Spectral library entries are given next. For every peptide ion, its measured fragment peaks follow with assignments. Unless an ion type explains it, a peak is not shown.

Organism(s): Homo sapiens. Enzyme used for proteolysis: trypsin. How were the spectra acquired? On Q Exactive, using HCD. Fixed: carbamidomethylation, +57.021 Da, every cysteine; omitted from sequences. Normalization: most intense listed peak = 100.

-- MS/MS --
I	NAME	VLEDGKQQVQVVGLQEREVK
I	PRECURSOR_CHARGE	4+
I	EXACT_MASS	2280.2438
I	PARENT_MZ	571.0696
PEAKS
185.165 = 100.0 <a2>; 213.159 = 45.2 <b2>; 246.181 = 16.8 <y2>; 442.744 = 6.7 <y7-NH3++>; 479.769 = 13.5 <y8++>
514.258 = 10.5 <b5>; 529.304 = 16.8 <y9++>; 578.836 = 13.7 <y10++>; 609.013 = 24.2 <y16+++>; 634.353 = 7.4 <y11-NH3++>
642.343 = 7.0 <b6>; 642.864 = 13.5 <y11++>; 647.357 = 26.4 <y17+++>; 690.369 = 66.9 <y18+++>; 728.062 = 31.1 <y19+++>
756.431 = 11.9 <y13++>; 788.416 = 8.5 <y6>; 811.944 = 8.8 <y14-NH3++>; 820.460 = 14.6 <y14++>; 958.533 = 39.0 <y8>
1057.598 = 19.3 <y9>; 1156.670 = 8.2 <y10>
Confidence in the match: 0.99

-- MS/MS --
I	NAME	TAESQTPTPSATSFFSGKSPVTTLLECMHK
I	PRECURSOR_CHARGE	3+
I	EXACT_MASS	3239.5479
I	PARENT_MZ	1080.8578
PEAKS
230.113 = 2.6 <internal QT>; 284.123 = 2.5 <b3-H2O>; 284.171 = 3.2 <y2>; 299.135 = 3.6 <internal SQT-H2O>; 302.134 = 13.3 <b3>
317.145 = 6.5 <internal SQT>; 327.130 = 4.8 <internal ESQ-H2O>; 345.140 = 3.4 <internal ESQ>; 371.154 = 3.4 <b4-H2O>; 389.166 = 7.0 <b4>
446.188 = 3.9 <internal ESQT>; 499.213 = 7.3 <b5-H2O>; 517.225 = 9.7 <b5>; 575.242 = 4.6 <y4>; 600.261 = 17.0 <b6-H2O>
601.253 = 8.3 <b6-NH3>; 618.273 = 24.1 <b6>; 704.281 = 3.1 <y5>; 816.369 = 2.6 <b8>; 817.368 = 4.6 <y6>
844.431 = 2.7 <y15++>; 930.459 = 3.7 <y7>; 1031.499 = 2.9 <y8>; 1074.859 = 8.9 <parent-H2O+++>; 1085.535 = 3.6 <y19++>
1132.559 = 4.8 <y9>; 1213.104 = 27.9 <y22++>; 1214.578 = 5.4 <y10-NH3>; 1263.632 = 5.1 <y23++>; 1303.154 = 9.7 <y24-H2O++>
1311.648 = 2.9 <y11-NH3>; 1312.157 = 100.0 <y24++>; 1328.689 = 11.0 <y11>; 1353.685 = 3.3 <y25-H2O++>; 1362.680 = 28.0 <y25++>
1415.703 = 8.7 <y12>; 1426.704 = 3.8 <y26++>; 1470.219 = 7.6 <y27++>; 1687.855 = 3.0 <y15>
Confidence in the match: 0.99

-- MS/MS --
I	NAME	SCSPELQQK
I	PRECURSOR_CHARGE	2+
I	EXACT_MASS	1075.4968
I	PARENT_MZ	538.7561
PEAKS
84.045 = 3.6 <imm(E-H2O)>; 84.081 = 24.6 <imm(K-NH3)>; 86.097 = 25.4 <imm(L/I)>; 102.055 = 2.2 <imm(E)>; 129.102 = 37.7 <y1-H2O>
130.086 = 2.4 <y1-NH3>; 133.043 = 2.5 <imm(C(cam))>; 147.113 = 16.7 <y1>; 157.097 = 2.2 <internal SP-CO>; 185.092 = 2.5 <internal SP>
220.074 = 17.8 <a2>; 248.070 = 52.4 <b2>; 258.144 = 3.2 <y2-NH3>; 275.170 = 7.4 <y2>; 296.123 = 3.4 <internal SPE-H2O>
314.134 = 3.4 <internal SPE>; 335.102 = 13.8 <b3>; 371.709 = 19.8 <y6++>; 385.219 = 2.2 <y3-H2O>; 386.203 = 2.4 <y3-NH3>
403.228 = 7.0 <y3>; 406.219 = 26.9 <y7-H2O++>; 415.225 = 6.3 <y7++>; 468.243 = 5.1 <internal PELQ>; 486.234 = 2.5 <y8-H2O++>
516.312 = 18.5 <y4>; 645.354 = 6.7 <y5>; 742.407 = 81.3 <y6>; 811.428 = 2.3 <y7-H2O>; 829.439 = 100.0 <y7>
Confidence in the match: 0.99

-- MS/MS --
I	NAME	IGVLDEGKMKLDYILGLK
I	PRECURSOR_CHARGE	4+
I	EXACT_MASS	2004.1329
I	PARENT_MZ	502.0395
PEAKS
143.118 = 8.3 <a2>; 147.113 = 17.1 <y1>; 157.097 = 34.2 <internal GV>; 171.113 = 16.7 <b2>; 185.165 = 14.5 <internal VL-CO>
186.124 = 6.5 <internal GK>; 201.123 = 7.1 <internal LD-CO>; 213.159 = 6.7 <internal VL>; 229.118 = 12.4 <internal LD>; 245.076 = 3.5 <internal DE>
260.196 = 4.5 <y2>; 270.181 = 13.0 <b3>; 317.218 = 17.7 <y3>; 358.159 = 3.7 <internal LDE>; 385.207 = 4.1 <internal GVLD>
430.302 = 20.7 <y4>; 536.297 = 3.3 <b10++>; 541.631 = 6.7 <y14+++>; 543.388 = 9.6 <y5>; 579.327 = 44.3 <y15+++>
612.349 = 11.5 <y16+++>; 631.356 = 51.2 <y17+++>; 689.908 = 20.3 <y12++>; 706.449 = 17.9 <y6>; 745.422 = 7.3 <y13-H2O++>
754.429 = 30.2 <y13++>; 802.935 = 6.3 <y14-H2O++>; 803.429 = 8.3 <y14-NH3++>; 811.943 = 83.4 <y14++>; 821.476 = 22.1 <y7>
859.482 = 5.6 <y15-H2O++>; 868.486 = 100.0 <y15++>; 934.562 = 16.6 <y8>; 1062.657 = 9.1 <y9>; 1193.689 = 10.0 <y10>
Confidence in the match: 0.99